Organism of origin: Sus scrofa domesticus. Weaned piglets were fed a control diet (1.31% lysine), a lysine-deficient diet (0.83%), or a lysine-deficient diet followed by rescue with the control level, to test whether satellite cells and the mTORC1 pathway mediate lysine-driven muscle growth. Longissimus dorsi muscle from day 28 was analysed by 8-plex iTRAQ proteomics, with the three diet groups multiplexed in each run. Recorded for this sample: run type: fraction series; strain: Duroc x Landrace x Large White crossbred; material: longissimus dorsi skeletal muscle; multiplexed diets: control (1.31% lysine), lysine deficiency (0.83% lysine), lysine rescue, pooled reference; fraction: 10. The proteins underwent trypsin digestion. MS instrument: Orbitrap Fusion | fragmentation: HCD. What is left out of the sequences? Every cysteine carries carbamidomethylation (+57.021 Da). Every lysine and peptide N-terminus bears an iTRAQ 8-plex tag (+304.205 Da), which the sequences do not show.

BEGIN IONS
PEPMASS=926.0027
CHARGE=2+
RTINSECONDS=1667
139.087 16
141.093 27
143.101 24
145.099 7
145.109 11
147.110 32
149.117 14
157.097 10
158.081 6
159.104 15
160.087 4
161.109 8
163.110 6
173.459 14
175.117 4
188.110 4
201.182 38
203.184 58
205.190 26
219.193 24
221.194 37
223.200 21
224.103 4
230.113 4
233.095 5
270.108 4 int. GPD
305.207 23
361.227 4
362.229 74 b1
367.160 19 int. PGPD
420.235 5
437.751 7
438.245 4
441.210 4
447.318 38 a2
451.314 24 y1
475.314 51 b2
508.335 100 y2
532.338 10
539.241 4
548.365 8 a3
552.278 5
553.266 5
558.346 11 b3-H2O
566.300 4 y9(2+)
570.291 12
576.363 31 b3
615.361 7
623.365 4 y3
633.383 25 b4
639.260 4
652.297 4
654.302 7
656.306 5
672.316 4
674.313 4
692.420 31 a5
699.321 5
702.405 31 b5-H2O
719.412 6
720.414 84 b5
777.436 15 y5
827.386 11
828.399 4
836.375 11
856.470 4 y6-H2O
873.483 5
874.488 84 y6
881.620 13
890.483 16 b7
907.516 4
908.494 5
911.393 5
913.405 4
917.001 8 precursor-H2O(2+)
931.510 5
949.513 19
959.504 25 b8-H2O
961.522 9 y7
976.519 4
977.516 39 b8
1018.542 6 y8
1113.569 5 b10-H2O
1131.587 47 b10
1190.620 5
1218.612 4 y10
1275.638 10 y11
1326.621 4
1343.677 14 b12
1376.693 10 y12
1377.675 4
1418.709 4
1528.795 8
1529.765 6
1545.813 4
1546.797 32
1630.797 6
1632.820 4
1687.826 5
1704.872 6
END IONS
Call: GLTGSP(ox)GSPGPDGK
Confidence: 0.90
Elemental formula: C65[13C]14H131N21[15N]2O27; Mass error: -4.7 ppm; Explained intensity: 54%; Bond coverage: 13 of 13; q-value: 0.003; Protein: Alpha1 chain of type I collagen (COL1A1, A0A1S7J210); Protein's organism: Sus scrofa; Observed mass: 1849.991 Da; Residues whose order the peaks leave open: none